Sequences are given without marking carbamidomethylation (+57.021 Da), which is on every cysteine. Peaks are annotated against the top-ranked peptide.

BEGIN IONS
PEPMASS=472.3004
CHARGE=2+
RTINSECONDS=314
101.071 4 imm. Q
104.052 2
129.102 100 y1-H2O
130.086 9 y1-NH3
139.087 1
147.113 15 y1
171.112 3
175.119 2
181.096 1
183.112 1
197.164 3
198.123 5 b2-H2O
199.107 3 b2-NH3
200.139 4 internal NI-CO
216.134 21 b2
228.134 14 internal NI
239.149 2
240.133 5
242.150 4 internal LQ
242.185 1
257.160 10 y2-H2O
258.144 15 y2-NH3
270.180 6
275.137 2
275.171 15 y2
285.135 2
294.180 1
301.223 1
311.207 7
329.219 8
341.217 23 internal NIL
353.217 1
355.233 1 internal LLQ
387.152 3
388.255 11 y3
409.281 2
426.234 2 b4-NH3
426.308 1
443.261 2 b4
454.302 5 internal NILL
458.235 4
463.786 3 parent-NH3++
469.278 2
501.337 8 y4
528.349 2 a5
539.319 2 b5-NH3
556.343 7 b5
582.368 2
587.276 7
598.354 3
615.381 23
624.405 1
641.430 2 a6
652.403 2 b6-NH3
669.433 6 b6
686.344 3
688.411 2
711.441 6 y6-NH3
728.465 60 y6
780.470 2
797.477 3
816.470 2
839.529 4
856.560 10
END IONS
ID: KSNILLQK 0.75; anything else 0.25

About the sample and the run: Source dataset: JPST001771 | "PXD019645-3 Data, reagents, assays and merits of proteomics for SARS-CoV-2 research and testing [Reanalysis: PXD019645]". Recorded for this sample: material: cells. The protein sample was treated with trypsin for digestion. Measurements were performed with Orbitrap Fusion Lumos as the instrument.